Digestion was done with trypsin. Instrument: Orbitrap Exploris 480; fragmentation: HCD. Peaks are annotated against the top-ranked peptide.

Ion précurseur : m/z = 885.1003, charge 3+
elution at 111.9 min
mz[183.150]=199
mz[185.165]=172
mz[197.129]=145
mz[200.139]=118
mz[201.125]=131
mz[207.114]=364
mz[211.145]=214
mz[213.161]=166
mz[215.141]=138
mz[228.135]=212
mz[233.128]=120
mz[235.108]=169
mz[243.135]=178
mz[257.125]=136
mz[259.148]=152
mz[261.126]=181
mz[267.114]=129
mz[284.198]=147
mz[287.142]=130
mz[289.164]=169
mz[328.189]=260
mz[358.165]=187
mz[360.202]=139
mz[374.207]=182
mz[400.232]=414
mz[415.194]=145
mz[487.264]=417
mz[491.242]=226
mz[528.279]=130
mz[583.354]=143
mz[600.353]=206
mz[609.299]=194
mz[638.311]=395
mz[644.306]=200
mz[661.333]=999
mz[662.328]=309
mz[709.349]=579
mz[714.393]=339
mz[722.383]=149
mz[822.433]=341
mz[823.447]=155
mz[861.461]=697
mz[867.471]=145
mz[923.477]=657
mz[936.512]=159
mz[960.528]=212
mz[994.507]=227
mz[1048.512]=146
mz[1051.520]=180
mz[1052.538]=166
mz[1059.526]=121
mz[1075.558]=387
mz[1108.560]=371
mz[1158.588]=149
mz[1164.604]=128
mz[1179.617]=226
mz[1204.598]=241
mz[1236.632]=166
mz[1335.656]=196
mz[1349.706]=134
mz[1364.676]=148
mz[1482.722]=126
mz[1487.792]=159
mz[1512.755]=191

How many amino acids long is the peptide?
The peptide is 28 residues long.

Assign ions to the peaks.
  289.164 y3
  360.202 y4
  491.242 y5
  638.311 y6
  709.349 y7
  822.433 y8
  923.477 y9
  994.507 y10
  1108.560 y11
  1236.632 y12
  1364.676 y14
  228.135 b3
  662.328 b7
  1059.526 b12
  1158.588 b13
  1204.598 y25-H2O^2+
  644.306 b7-H2O
  200.139 a3
  257.125 internal-GAQ
  415.194 internal-QNAT

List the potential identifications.
GLGFTDAPVSGGVMGAQNATLAFMAGGR - 0.99